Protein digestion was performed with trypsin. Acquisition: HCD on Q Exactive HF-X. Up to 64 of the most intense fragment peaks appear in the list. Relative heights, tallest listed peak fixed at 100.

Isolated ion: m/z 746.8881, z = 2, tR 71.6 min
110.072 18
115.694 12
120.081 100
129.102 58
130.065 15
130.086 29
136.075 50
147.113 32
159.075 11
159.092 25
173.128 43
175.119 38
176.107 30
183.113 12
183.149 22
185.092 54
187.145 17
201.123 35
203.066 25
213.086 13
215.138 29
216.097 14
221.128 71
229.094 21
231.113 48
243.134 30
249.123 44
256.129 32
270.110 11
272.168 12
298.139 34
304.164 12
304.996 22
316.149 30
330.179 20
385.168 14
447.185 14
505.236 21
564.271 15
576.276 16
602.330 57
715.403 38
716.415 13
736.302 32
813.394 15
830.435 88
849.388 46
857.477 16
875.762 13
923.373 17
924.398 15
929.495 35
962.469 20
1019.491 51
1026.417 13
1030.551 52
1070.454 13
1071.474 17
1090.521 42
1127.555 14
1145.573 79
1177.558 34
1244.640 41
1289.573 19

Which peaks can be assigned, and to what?
* 175.119 = y1
* 304.164 = y2
* 602.330 = y5
* 715.403 = y6
* 830.435 = y7
* 929.495 = y8
* 1030.551 = y9
* 1145.573 = y10
* 1244.640 = y11
* 249.123 = b2
* 564.271 = b5
* 1127.555 = y10-H2O
* 231.113 = b2-H2O
* 330.179 = b3-H2O
* 221.128 = a2
* 120.081 = immonium F

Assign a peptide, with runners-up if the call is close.
FTVDTVDIGQLER
Reliability: high
Other candidates: nothing close
Likely interfering peptide: DSLSAGIIC[+57.0215]AGWDK/2 at m/z 746.86, with y1 147.113, b2 203.066, b3 316.149, y4 505.236, y5 576.276, y6 736.302, y7 849.388, y8 962.469, y9 1019.491, y11 1177.558